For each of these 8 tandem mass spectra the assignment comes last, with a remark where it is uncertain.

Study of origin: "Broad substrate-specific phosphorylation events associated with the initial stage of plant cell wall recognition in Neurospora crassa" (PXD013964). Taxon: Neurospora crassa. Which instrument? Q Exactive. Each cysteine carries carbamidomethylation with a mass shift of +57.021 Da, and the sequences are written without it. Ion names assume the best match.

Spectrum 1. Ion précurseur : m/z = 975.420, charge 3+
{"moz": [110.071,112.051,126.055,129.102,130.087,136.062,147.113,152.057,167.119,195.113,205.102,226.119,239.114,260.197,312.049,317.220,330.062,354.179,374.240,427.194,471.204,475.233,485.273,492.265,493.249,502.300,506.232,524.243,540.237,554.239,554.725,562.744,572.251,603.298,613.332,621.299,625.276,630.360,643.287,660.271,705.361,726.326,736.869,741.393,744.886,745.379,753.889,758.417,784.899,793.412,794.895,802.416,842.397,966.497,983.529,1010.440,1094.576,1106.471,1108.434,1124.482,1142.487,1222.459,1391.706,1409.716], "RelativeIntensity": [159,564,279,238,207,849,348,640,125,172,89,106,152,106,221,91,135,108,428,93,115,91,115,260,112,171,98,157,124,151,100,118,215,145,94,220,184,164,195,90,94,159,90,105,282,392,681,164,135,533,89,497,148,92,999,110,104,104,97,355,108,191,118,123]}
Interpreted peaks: none
Leading candidate: no peptide assigned

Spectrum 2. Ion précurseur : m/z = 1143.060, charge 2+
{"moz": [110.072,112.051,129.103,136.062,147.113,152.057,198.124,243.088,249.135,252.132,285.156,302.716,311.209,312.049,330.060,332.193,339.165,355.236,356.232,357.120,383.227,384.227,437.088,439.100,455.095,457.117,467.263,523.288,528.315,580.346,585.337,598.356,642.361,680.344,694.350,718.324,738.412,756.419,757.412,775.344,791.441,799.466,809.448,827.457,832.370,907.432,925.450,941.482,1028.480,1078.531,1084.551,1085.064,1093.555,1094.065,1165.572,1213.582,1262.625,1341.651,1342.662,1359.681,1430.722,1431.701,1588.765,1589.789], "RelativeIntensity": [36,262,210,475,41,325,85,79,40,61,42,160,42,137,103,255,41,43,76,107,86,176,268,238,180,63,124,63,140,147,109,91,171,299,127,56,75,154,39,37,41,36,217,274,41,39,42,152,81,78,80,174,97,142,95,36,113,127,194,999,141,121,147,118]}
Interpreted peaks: none
Leading candidate: unidentified

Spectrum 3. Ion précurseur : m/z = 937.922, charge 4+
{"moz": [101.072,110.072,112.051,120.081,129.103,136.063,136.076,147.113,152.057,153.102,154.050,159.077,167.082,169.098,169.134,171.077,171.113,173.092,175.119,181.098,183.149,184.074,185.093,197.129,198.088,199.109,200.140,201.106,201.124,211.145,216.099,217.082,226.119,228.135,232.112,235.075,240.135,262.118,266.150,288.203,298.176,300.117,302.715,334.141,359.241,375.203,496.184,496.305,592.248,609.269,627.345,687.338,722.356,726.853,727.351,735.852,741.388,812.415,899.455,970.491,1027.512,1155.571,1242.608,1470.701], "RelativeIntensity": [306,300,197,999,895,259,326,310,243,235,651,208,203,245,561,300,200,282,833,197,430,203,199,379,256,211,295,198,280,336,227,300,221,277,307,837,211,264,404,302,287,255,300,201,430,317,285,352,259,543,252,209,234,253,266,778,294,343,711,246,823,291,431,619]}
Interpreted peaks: none
Leading candidate: no confident match

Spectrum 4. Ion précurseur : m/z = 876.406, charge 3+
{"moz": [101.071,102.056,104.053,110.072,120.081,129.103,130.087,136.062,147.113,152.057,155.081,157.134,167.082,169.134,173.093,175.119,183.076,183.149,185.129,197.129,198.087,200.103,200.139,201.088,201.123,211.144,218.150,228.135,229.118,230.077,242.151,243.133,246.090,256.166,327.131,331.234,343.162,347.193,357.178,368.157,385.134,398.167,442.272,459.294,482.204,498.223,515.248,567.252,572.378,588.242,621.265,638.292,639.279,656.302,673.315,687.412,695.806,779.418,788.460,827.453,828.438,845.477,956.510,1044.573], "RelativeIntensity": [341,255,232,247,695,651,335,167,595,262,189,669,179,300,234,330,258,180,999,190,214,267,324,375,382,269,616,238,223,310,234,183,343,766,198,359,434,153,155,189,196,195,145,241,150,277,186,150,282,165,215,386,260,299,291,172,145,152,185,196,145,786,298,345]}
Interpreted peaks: none
Leading candidate: none found

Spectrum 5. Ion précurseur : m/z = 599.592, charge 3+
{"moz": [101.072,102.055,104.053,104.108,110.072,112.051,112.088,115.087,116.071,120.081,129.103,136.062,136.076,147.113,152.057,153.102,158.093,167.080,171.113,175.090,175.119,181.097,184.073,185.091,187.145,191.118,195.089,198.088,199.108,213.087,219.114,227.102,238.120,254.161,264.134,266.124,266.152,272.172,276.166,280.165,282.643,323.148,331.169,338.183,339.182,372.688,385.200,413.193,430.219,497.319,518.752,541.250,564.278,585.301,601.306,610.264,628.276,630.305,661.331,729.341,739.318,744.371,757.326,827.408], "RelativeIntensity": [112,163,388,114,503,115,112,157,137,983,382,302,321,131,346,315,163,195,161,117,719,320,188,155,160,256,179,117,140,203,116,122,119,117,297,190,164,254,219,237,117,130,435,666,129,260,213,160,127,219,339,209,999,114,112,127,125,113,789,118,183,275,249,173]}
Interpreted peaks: 175.119 (y1 +R) | 338.183 (y2 +Y) | 564.278 (y4 +PE) | 282.643 (y4(2+)) | 661.331 (y5 +P) | 331.169 (y5(2+)) | 219.114 (b2 +FA) | 413.193 (b4 +GH) | 541.250 (b5 +Q) | 757.326 (b7 +SE) | 158.093 (y1-NH3) | 744.371 (y6-H3PO4) | 372.688 (y6-H3PO4(2+)) | 739.318 (b7-H2O) | 191.118 (a2) | 385.200 (a4) | 729.341 (a7) | 171.113 (internal PT-CO) | 181.097 (internal PT-H2O) | 195.089 (internal GH) | 199.108 (internal PT) | 227.102 (internal EP) | 266.124 (internal HQ) | 323.148 (internal GHQ) | 101.072 (imm Q) | 102.055 (imm E) | 110.072 (imm H) | 112.088 (imm R-NH3) | 120.081 (imm F) | 136.076 (imm Y) | 339.182 (y2 13C)
Leading candidate: FAGHQSEPTT(+79.97)PPEYR
Confidence: highly likely
Could also be: -
Intensity explained: 60% | Residues the ladder does not order: F1-A2, G3-H4, S6-E7, P8-T10, P12-E13

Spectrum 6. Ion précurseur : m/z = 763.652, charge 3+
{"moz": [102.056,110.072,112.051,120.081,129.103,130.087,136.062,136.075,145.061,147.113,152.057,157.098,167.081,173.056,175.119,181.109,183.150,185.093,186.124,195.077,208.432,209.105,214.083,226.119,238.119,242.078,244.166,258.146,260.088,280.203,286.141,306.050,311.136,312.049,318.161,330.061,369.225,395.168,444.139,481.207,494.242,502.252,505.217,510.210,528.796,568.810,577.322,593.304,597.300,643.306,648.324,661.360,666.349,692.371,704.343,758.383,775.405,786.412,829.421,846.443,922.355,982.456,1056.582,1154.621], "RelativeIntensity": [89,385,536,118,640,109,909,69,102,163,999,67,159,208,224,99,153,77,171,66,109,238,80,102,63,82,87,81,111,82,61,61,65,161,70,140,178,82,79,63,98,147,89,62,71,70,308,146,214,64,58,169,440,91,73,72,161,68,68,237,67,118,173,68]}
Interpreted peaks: none
Leading candidate: no reliable match

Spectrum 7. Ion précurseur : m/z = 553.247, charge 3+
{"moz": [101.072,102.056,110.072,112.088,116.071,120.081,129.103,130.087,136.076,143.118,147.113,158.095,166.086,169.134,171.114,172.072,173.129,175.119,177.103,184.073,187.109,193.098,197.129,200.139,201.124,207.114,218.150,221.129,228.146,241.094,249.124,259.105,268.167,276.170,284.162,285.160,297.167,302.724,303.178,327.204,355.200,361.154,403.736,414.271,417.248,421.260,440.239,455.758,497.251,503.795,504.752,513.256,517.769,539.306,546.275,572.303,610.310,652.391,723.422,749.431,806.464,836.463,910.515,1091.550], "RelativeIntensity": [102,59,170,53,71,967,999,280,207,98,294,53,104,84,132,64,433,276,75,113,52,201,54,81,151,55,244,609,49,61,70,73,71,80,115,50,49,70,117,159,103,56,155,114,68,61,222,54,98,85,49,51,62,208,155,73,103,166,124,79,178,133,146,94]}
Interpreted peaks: 175.119 (y1 +R) | 417.248 (y3 +LE) | 749.431 (y6 +GFK) | 836.463 (y7 +S) | 249.124 (b2 +TF) | 158.095 (y1-NH3) | 517.769 (y9-H3PO4(2+)) | 1091.550 (y10-H3PO4) | 546.275 (y10-H3PO4(2+)) | 221.129 (a2) | 102.056 (imm E) | 112.088 (imm R-NH3) | 120.081 (imm F) | 136.076 (imm Y)
Leading candidate: TFGYGS(+79.97)ESGFKLER
Confidence: highly likely
Could also be: -
Intensity explained: 30% | Residues the ladder does not order: T1-F2, G3-E7, G9-K11, L12-E13

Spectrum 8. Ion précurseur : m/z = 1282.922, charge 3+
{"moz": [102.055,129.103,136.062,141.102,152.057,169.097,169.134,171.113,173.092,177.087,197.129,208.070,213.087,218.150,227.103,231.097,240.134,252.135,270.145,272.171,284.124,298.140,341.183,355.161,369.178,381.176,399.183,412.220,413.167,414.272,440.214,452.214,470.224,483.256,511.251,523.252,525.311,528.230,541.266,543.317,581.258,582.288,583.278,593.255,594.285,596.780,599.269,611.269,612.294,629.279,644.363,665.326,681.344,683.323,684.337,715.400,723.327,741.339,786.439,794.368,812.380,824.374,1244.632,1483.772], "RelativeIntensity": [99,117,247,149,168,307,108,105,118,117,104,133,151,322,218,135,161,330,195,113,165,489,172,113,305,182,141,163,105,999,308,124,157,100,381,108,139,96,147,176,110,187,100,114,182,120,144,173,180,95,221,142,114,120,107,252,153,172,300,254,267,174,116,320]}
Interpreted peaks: none
Leading candidate: unknown